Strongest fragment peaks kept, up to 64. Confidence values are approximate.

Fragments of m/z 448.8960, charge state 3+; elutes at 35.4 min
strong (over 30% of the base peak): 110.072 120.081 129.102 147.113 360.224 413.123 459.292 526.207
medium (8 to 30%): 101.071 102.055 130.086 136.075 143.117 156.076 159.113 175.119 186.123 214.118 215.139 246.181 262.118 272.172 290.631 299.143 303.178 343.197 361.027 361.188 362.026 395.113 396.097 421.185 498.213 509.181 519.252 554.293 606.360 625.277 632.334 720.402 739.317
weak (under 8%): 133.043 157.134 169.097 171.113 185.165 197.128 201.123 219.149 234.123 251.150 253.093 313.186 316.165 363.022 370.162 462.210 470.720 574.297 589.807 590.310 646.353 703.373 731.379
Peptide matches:
- C[Carbamidomethyl]DHIVNFVNVK (prob. 99%)
Modified residues: carbamidomethylation on C1
Mass error: +0.4 ppm
Intensity explained: 69%
Cleavages seen: 8 of 10
Protein: D-3-phosphoglycerate dehydrogenase (TGGT1_239820, A0A125YMY8)
Measured neutral mass: 1343.666 Da
Assignments: 120.081 (imm F), 413.123 (b3), 360.224 (y3), 526.207 (b4), 110.072 (imm H), 129.102 (y1-H2O), 459.292 (y4), 147.113 (y1), 214.118 (VN internal), 720.402 (y6), 361.188 (VNF internal), 606.360 (y5), 130.086 (y1-NH3), 498.213 (a4), 625.277 (b5), 246.181 (y2), 343.197 (y3-NH3), 395.113 (b3-H2O), 739.317 (b6), 186.123 (VN-CO internal), 262.118 (NF internal), 703.373 (y6-NH3), 251.150 (HI internal), 133.043 (a1), 234.123 (NF-CO internal), 313.186 (VNV internal), 253.093 (DH internal), 370.162 (b6^2)

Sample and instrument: Sample species: Toxoplasma gondii GT1. Toxoplasma gondii tachyzoites with the rhoptry kinase RON13 knocked down were compared with parental parasites. RON4 was immunoprecipitated and analysed by mass spectrometry to study the RON complex. The study aims to show how RON13 affects phosphorylation and invasion. For digestion, trypsin was used. The peptides were measured on Q Exactive Plus.